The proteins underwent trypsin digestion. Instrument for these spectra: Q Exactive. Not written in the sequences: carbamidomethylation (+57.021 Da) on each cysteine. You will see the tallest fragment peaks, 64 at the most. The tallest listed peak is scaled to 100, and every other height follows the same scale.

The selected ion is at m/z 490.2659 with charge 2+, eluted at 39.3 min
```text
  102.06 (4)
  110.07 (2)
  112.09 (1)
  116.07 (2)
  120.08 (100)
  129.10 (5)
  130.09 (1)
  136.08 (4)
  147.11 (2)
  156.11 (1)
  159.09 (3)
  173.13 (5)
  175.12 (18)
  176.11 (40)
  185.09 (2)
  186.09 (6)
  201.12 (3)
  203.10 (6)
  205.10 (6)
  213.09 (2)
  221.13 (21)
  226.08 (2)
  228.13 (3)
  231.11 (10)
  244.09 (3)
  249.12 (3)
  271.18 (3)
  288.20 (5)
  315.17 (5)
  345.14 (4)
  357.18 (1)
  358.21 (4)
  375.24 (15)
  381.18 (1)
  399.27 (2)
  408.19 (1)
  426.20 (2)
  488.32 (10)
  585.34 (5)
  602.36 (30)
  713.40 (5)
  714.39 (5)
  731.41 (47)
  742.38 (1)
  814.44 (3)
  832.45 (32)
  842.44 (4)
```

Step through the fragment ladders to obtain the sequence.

From precursor m/z 490.2659 and charge 2+, the neutral mass comes to 978.517 Da.

y series, reading in from the C-terminus, initial value water plus a proton (19.018):
y1 175.12: +156.10 = R
y2 288.20: +113.08 = L/I
y3 375.24: +87.04 = S
y4 488.32: +113.08 = L/I
y5 602.36: +114.04 = N
y6 731.41: +129.05 = E
y7 832.45: +101.04 = T
Gap from the last y ion to MH+: 147.07 = F

The matching peptide is FTENLSIR; 978.513 Da is its calculated mass. The mass differences alone cannot distinguish L from I.

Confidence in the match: 99%
Labelled peaks:
120.08: imm F
731.41: y6
832.45: y7
602.36: y5
221.13: a2
175.12: y1
375.24: y3
231.11: b2-18
488.32: y4
315.17: int NLS
173.13: int LS-28
713.40: y6-18
288.20: y2
585.34: y5-17
358.21: y3-17
345.14: int TEN
102.06: imm E
201.12: int LS
244.09: int EN
249.12: b2
271.18: y2-17
814.44: y7-18
228.13: int NL
226.08: int EN-18
112.09: imm R-17
357.18: int ENL